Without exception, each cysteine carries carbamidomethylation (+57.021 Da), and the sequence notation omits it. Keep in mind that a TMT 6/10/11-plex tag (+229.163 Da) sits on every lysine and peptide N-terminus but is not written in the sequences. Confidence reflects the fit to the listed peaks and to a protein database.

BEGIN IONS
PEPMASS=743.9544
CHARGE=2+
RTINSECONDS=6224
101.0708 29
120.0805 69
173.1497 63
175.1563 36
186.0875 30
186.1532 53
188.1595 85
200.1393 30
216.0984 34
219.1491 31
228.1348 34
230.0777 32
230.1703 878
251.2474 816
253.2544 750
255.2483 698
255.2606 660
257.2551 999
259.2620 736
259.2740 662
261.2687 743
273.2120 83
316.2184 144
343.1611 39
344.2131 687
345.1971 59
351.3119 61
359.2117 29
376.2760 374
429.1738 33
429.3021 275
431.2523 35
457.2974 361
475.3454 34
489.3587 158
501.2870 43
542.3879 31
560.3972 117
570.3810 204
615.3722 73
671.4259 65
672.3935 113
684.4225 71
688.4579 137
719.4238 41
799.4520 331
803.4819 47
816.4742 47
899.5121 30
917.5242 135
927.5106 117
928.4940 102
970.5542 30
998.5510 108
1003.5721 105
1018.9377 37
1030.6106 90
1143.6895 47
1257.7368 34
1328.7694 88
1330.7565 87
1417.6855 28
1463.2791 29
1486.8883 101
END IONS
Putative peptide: NIINDQALK
How sure: 0.99
Mods: only the fixed ones
Molecular formula: C60[13C]8H117N15[15N]2O19
Mass error: +1.5 ppm
Backbone bonds with an ion: 8 of 8
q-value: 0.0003
Neutral mass: 1485.894 Da
Peak annotations: 101.07: Q immonium, 230.17: tag ion, 316.22: a1, 343.16: IND internal, 344.21: b1, 376.28: y1, 429.17: NDQA internal, 429.30: a2, 457.30: b2, 489.36: y2, 542.39: a3, 560.40: y3, 570.38: b3, 671.43: y4-NH3, 684.42: b4, 688.46: y4, 799.45: b5, 803.48: y5, 899.51: y6-H2O, 917.52: y6, 927.51: b6, 970.55: a7, 998.55: b7, 1030.61: y7, 1143.69: y8

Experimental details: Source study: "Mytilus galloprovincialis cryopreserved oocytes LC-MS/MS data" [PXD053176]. The biological material was derived from Mytilus galloprovincialis. Sample details: material: oocytes; multiplexed conditions: seawater control, DMSO 1.5 M, ethylene glycol 1.5 M, each cryoprotectant with flash freezing or monitored slow freezing; fraction: 4. The proteins were cleaved with trypsin. MS instrument: LTQ Orbitrap Elite.